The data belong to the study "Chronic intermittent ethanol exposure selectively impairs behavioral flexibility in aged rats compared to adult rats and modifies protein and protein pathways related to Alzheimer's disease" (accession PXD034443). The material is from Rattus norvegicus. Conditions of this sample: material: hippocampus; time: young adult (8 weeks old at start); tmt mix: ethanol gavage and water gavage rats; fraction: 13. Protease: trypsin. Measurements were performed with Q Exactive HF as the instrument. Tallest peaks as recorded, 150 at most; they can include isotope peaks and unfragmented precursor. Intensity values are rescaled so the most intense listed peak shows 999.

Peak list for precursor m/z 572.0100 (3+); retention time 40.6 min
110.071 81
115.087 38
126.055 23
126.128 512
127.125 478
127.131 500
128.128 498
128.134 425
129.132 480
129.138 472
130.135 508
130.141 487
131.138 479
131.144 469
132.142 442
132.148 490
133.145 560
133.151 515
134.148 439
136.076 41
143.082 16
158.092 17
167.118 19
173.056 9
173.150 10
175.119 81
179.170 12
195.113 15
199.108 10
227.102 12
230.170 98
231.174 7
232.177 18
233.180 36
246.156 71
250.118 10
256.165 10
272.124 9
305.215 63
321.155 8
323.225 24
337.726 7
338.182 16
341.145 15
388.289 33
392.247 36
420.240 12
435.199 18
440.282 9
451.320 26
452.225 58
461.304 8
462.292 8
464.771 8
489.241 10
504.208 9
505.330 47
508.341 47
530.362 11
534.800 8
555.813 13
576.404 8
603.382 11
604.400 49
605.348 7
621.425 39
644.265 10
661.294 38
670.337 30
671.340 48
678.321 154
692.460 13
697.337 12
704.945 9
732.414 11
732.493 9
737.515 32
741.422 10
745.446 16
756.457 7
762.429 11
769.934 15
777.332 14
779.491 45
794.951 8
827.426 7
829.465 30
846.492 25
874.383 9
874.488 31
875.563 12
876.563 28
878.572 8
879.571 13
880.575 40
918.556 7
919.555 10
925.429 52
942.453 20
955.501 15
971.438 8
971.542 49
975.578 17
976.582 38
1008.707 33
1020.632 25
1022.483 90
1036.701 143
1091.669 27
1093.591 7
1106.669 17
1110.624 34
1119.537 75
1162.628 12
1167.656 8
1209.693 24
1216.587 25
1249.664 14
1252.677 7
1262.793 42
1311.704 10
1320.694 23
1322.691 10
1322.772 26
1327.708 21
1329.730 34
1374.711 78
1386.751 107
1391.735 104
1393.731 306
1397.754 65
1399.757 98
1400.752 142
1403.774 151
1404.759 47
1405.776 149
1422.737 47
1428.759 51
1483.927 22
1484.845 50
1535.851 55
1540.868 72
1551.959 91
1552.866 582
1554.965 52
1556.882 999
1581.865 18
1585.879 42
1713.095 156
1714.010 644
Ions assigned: 175.119 y1+, 338.182 y2+, 452.225 y3+, 678.321 y5+, 1110.624 y6+, 555.813 y6++, 1209.693 y7+, 605.348 y7++, 1322.772 y8+, 392.247 b1+, 505.330 b2+, 604.400 b3+, 1036.701 b4+, 1262.793 b6+, 158.092 y1-NH3+, 321.155 y2-NH3+, 435.199 y3-NH3+, 661.294 y5-NH3+, 1093.591 y6-NH3+, 576.404 a3+, 1008.707 a4+, 1714.010 parent+, 136.076 imm Y, 305.215 intact tag, 126.128 reporter, 127.125 reporter, 127.131 reporter, 128.128 reporter, 128.134 reporter, 129.132 reporter, 129.138 reporter, 130.135 reporter, 130.141 reporter, 131.138 reporter, 131.144 reporter, 132.142 reporter, 132.148 reporter, 133.145 reporter, 133.151 reporter, 134.148 reporter
Match: [TMTpro]-SLVK[TMTpro]PENYR
Conf.: highly likely, 90%
Lower-ranked matches: nothing close
PTMs: a TMTpro tag on the N-terminus and a TMTpro tag on K4
Elemental formula: C65[13C]14H130N16[15N]4O21
Monoisotopic mass: 1713.0070 Da
Matched intensity: 63%
Cleavages seen: 7 of 8
Protein match: von Hippel-Lindau disease tumor suppressor (Vhl, Q64259)
Residues: 134-142
Observed mass: 1713.008 Da